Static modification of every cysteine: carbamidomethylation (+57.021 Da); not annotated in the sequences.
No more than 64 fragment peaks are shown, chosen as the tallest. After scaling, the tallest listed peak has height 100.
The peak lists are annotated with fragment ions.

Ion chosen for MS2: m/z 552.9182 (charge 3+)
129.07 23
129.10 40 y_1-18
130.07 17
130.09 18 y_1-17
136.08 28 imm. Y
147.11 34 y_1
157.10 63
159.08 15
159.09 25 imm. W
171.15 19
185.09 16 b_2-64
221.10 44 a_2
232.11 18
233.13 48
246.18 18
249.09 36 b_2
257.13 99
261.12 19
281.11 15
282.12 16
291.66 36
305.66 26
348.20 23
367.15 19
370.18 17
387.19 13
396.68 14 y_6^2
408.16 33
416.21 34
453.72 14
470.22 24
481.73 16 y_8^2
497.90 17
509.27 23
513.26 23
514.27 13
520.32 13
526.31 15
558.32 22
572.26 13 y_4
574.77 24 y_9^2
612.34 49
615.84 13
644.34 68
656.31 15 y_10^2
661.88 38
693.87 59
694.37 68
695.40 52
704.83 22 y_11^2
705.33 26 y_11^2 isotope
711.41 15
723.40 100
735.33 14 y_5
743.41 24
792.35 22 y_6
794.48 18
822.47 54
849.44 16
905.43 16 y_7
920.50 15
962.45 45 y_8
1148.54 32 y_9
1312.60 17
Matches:
- M[Oxidation]TPYWGLGYHQCK - high
Modified residues: oxidation on M1 | Elemental formula: C75H105N19O20S2 | Precursor mass error: +6.2 ppm | Cleavages seen: 9 of 12 | Protein: DNA, SC038 (AO090038000471, Q2U2F8) | Protein's organism: Aspergillus oryzae | Precursor neutral mass: 1655.733 Da | Specificity: one end was not made by the enzyme | Order not shown by the fragments: M1-T2, H10-C12

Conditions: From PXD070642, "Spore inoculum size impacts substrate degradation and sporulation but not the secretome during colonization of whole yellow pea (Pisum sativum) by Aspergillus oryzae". Organisms in this study: Lathyrus oleraceus and Aspergillus oryzae RIB40. The study asks how spore inoculum size affects solid-state fermentation of whole yellow pea by Aspergillus oryzae, grown for 7 days. Aqueous extracts of colonized peas from different inoculum sizes were compared by secretome proteomics, alongside enzyme assays, colonization, biomass loss and sporulation. Experimental condition: material: aqueous extract of colonized pea; time: 7 days; medium: whole yellow pea (solid-state fermentation). The proteins had been digested by trypsin. Acquisition instrument: Orbitrap Exploris 480.